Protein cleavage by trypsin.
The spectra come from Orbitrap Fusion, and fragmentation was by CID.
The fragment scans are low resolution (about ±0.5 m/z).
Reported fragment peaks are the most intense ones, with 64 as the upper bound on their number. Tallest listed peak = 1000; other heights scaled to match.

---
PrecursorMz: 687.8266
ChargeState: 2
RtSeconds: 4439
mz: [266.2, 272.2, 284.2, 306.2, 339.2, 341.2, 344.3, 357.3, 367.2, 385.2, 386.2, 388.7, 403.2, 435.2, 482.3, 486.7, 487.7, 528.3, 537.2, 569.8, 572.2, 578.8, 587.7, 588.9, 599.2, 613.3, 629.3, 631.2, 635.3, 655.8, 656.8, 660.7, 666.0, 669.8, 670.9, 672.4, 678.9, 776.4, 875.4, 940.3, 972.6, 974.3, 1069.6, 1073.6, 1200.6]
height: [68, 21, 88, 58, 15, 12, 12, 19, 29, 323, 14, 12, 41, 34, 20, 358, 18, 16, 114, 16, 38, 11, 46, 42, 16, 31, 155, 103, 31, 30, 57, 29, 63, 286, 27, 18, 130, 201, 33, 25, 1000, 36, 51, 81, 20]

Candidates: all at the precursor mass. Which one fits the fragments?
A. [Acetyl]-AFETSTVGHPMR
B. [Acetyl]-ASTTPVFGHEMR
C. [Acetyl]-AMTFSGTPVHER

The answer is [Acetyl]-ASTTPVFGHEMR, option B.

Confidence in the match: 0.99
Fragment ions:
y2 306.2
y3 435.2
y4 572.2
y5 629.3
y6 776.4
y7 875.4
y8 972.6
y8^2+ 486.7
y9 1073.6
y9^2+ 537.2
y11^2+ 631.2
b4 403.2
b9 940.3
b10 1069.6
b11 1200.6
b3-H2O 284.2
b4-H2O 385.2
b5-H2O 482.3
precursor-H2O^2+ 678.9